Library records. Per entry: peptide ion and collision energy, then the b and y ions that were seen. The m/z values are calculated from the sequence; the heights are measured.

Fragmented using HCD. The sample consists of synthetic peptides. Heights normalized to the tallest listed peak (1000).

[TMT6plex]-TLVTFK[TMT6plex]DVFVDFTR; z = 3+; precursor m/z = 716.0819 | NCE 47
	175.119;720 "y1"
	276.167;110 "y2"
	319.169;10 "y5++"
	331.218;570 "b1"
	423.235;1000 "y3"
	444.302;500 "b2"
	538.262;80 "y4"
	543.370;290 "b3"
	574.876;40 "b6++"
	632.389;460 "b7++"
	637.330;30 "y5"
	644.418;140 "b4"
	678.380;10 "y9++"
	681.924;90 "b8++"
	751.914;10 "y10++"
	755.458;30 "b9++"
	784.399;70 "y6"
	791.486;40 "b5"
	802.438;20 "y11++"
	862.505;40 "b11++"
	883.467;200 "y7"
	998.494;60 "y8"

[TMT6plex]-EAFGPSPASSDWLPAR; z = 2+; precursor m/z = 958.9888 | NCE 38
	175.119;290 "y1"
	246.156;20 "y2"
	343.209;380 "y3"
	359.213;810 "b1"
	430.250;710 "b2"
	456.293;100 "y4"
	577.318;400 "b3"
	634.340;310 "b4"
	642.372;1000 "y5"
	731.393;30 "b5"
	818.425;210 "b6"
	844.431;30 "y7"
	931.463;40 "y8"
	986.514;40 "b8"
	1002.500;20 "y9"
	1073.547;20 "b9"
	1099.553;110 "y10"
	1186.585;30 "y11"
	1275.605;140 "b11"
	1283.638;80 "y12"
	1340.659;120 "y13"
	1461.685;10 "b12"
	1487.728;40 "y14"
	1558.765;30 "y15"

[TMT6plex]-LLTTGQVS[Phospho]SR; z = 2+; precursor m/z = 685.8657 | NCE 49
	175.119;430 "y1"
	262.151;190 "y2"
	343.254;1000 "b1"
	456.338;420 "b2"
	557.386;210 "b3"
	658.434;90 "b4"
	715.455;70 "b5"
	843.514;20 "b6"